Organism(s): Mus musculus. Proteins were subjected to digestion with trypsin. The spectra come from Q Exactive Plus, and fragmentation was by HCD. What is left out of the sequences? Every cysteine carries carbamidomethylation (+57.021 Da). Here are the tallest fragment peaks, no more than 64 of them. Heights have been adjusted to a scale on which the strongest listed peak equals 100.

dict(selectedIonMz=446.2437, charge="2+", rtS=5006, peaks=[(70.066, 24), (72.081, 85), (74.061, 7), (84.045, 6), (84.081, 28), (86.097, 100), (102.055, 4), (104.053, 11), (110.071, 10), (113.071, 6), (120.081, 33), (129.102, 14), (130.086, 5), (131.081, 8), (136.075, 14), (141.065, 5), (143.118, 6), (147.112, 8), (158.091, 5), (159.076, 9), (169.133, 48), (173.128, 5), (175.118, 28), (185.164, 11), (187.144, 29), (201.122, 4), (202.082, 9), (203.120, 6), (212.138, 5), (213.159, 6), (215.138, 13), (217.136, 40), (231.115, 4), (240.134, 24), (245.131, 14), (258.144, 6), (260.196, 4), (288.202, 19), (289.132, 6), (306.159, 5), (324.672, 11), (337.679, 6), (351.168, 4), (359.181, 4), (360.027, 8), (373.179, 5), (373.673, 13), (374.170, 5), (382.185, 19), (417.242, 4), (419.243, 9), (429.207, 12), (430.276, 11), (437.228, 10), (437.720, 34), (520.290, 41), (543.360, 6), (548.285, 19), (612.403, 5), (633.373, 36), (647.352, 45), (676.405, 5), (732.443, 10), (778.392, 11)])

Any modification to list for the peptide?
Negative.

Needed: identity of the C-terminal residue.
R, arginine.

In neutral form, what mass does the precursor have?
890.473 Da, where the mass equals 2 times (m/z − 1.00728).

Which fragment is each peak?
{"y_1": 175.118, "y_2": 288.202, "y_3": 417.242, "y_4": 548.285, "y_5": 647.352, "y_6": 778.392, "b_2": 245.131, "y_1-NH3": 158.091, "a_2": 217.136, "internal-MEI": 374.170, "imm(V)": 72.081, "imm(E-H2O)": 84.045, "imm(L/I)": 86.097, "imm(E)": 102.055, "imm(M)": 104.053}

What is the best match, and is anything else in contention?
#1 LMVMEIR (99%)